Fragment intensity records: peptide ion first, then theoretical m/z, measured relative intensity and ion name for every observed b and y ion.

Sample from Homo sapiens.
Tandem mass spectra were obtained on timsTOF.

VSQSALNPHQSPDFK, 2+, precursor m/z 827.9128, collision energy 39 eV
294.18 53 y2
402.20 92 b4
506.26 65 y4
586.32 20 b6
593.29 65 y5
700.36 41 b7
721.35 100 y6
858.41 72 y7
934.47 29 b9
955.46 23 y8
1062.53 47 b10
1069.51 62 y9
1149.56 39 b11
1182.59 32 y10

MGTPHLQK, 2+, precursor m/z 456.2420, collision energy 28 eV
290.12 17 b3
387.17 21 b4
388.26 18 y3
524.23 14 b5
525.31 18 y4
622.37 79 y5
637.31 10 b6
723.41 23 y6
765.37 10 b7
780.44 100 y7

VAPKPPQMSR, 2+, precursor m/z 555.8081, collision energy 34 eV
393.19 29 y3
521.25 21 y4
618.30 74 y5
715.36 100 y6
940.50 26 y8
1011.54 26 y9

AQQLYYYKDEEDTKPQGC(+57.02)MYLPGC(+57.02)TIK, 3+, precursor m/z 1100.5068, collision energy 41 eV
328.16 64 b3
441.25 34 b4
604.31 45 b5
675.35 27 y6
762.85 100 y13++
767.37 51 b6
877.43 60 y15++
1121.49 54 y19++

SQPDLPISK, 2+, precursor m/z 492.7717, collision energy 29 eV
216.10 20 b2
444.28 21 y4
557.37 42 y5
638.31 21 b6
672.39 44 y6
751.40 21 b7
769.45 100 y7

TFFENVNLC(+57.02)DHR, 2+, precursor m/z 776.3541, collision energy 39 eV
249.12 100 b2
312.18 63 y2
396.19 38 b3
427.20 23 y3
525.23 60 b4
587.24 99 y4
639.28 59 b5
700.32 81 y5
738.35 37 b6
814.36 76 y6
852.39 66 b7
913.43 20 y7
1027.47 50 y8
1156.52 51 y9
1240.53 36 b10
1303.58 85 y10

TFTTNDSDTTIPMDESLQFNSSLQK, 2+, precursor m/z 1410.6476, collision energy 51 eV
350.17 55 b3
475.29 71 y4
676.36 100 y6
680.29 68 b6
823.43 74 y7
951.49 35 y8
983.40 47 b9
1064.57 41 y9
1084.44 55 b10
1151.61 70 y10
1197.53 89 b11
1280.65 66 y11
1623.77 35 y14
1669.69 60 b15

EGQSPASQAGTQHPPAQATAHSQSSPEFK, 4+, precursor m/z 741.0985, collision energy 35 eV
294.18 65 y2
315.13 100 b3
402.16 41 b4
455.22 47 y8++
499.21 39 b5
520.28 38 y4
523.75 58 y9++
609.79 43 y11++
640.29 30 b13++
688.81 63 b14++
737.34 84 b15++
744.86 54 y14++
785.34 34 b8
793.38 62 y15++
841.91 41 y16++
909.43 40 y8
910.44 60 y17++
1024.99 39 y19++
1046.49 27 y9
1053.50 22 y20++
1117.53 26 y10
1134.52 17 b23++
1178.04 17 b24++
1218.57 15 y11
1232.09 41 y24++

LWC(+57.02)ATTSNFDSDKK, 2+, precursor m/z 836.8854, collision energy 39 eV
300.17 62 b2
390.23 80 y3
460.20 93 b3
531.24 100 b4
592.29 46 y5
632.29 72 b5
733.33 85 b6
739.36 57 y6
853.41 73 y7
934.41 34 b8
940.44 45 y8
1041.48 98 y9
1142.53 61 y10
1196.50 87 b10
1213.57 52 y11
1373.60 59 y12
1398.56 59 b12
1559.68 23 y13

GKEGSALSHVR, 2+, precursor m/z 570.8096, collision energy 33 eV
274.19 34 y2
315.17 100 b3
372.19 42 b4
411.25 64 y3
498.28 88 y4
611.36 77 y5
682.40 66 y6
769.43 94 y7
826.45 25 y8
955.50 89 y9

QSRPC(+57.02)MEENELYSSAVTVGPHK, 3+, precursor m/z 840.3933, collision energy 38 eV
372.20 12 b3
381.22 34 y3
438.25 17 y4
445.19 8 b7++
448.25 23 y9++
509.71 30 b8++
537.31 17 y5
566.73 16 b9++
573.30 35 y11++
629.28 12 b5
629.84 22 y12++
631.25 100 b10++
638.36 18 y6
687.79 27 b11++
694.36 19 y13++
737.43 20 y7
769.32 11 b12++
808.47 14 y8
812.84 22 b13++
889.37 27 b7
891.87 20 b15++
895.50 10 y9
941.41 28 b16++
982.53 15 y10
991.93 26 b17++
1018.41 10 b8
1069.98 20 b19++
1132.45 15 b9
1145.59 32 y11
1187.03 20 b21++
1258.68 28 y12
1261.49 13 b10
1374.58 13 b11
1537.64 27 b12